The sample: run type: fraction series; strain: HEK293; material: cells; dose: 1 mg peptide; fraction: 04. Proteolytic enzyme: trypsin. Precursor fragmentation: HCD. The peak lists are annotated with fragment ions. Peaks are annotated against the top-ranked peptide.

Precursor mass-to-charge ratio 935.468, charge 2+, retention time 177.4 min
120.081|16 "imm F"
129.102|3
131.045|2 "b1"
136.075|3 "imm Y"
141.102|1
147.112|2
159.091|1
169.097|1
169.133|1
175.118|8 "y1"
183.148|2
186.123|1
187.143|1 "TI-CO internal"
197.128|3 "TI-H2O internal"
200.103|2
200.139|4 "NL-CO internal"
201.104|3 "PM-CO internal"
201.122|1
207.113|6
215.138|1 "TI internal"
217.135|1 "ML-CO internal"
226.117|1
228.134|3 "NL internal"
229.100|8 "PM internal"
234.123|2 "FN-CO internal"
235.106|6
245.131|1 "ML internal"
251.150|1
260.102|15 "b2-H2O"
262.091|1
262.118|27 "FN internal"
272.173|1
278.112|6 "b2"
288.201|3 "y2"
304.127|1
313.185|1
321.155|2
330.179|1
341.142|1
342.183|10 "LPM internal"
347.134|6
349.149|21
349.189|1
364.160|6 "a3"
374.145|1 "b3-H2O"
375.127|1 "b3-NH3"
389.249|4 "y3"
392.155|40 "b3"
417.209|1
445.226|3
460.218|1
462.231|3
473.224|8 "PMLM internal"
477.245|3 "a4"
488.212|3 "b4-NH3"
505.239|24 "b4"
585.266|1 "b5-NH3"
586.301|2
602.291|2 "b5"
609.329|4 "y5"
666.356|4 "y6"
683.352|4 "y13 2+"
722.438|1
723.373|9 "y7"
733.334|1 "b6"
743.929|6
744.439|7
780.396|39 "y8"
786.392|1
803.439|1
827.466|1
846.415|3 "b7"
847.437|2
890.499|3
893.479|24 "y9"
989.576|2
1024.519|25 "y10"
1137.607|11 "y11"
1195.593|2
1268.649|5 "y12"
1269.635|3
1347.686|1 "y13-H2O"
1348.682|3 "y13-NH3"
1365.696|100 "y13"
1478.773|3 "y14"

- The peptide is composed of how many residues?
  17 residues.

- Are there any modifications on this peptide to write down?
  Yes, the peptide is modified: carbamylation on the N-terminus.

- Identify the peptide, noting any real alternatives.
  (carb)-SFNLPMLMLGGGGYTIR
How sure: very strong